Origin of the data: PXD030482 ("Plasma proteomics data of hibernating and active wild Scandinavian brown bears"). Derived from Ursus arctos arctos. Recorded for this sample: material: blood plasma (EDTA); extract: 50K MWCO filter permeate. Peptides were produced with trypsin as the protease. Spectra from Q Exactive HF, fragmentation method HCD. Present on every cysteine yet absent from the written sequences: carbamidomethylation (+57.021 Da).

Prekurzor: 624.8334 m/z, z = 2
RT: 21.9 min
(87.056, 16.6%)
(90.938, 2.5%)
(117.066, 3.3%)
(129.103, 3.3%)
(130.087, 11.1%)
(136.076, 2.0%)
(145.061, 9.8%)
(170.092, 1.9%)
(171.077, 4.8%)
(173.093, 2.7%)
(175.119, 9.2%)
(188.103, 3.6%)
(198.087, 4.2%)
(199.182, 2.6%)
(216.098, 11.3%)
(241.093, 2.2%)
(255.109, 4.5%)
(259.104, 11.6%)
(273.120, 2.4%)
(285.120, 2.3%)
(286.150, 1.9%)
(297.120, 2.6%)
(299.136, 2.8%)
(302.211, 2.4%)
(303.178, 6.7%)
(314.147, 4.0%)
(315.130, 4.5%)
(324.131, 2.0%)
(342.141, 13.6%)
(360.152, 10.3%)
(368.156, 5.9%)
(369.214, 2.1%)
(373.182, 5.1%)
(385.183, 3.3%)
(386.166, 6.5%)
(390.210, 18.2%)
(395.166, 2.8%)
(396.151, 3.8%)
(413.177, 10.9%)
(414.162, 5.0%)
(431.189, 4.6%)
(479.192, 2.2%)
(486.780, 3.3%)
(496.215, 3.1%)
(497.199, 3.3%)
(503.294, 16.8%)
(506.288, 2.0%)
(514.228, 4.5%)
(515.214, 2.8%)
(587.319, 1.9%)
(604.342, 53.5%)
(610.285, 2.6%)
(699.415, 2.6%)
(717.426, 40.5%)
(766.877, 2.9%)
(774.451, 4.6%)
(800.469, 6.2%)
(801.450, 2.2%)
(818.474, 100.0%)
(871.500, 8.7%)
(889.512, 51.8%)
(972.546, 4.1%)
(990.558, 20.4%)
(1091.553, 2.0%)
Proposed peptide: SGNTATLTISGAR - 0.99
PTMs: none
Elemental formula: C50H89N17O20
Theoretical neutral mass: 1247.6470 Da
Precursor mass error: +4.2 ppm
Matched intensity: 83%
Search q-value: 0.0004
Order not fixed by the main ion series: S1-G2, G11-A12
Peak identities:
| m/z | ion |
|---|---|
| 87.056 | imm(N) |
| 117.066 | a2 |
| 145.061 | b2 |
| 173.093 | int(TA) |
| 175.119 | y1 |
| 188.103 | int(NT-28) |
| 198.087 | int(NT-18) |
| 216.098 | int(NT) |
| 241.093 | b3-18 |
| 255.109 | int(GNT-18) |
| 259.104 | b3 |
| 273.120 | int(GNT) |
| 286.150 | y3-17 |
| 303.178 | y3 |
| 342.141 | b4-18 |
| 360.152 | b4 |
| 373.182 | y4-17 |
| 390.210 | y4 |
| 413.177 | b5-18 |
| 414.162 | b5-17 |
| 431.189 | b5 |
| 486.780 | y10-18^2 |
| 503.294 | y5 |
| 514.228 | b6-18 |
| 515.214 | b6-17 |
| 587.319 | y6-17 |
| 604.342 | y6 |
| 699.415 | y7-18 |
| 717.426 | y7 |
| 800.469 | y8-18 |
| 801.450 | y8-17 |
| 818.474 | y8 |
| 871.500 | y9-18 |
| 889.512 | y9 |
| 972.546 | y10-18 |
| 990.558 | y10 |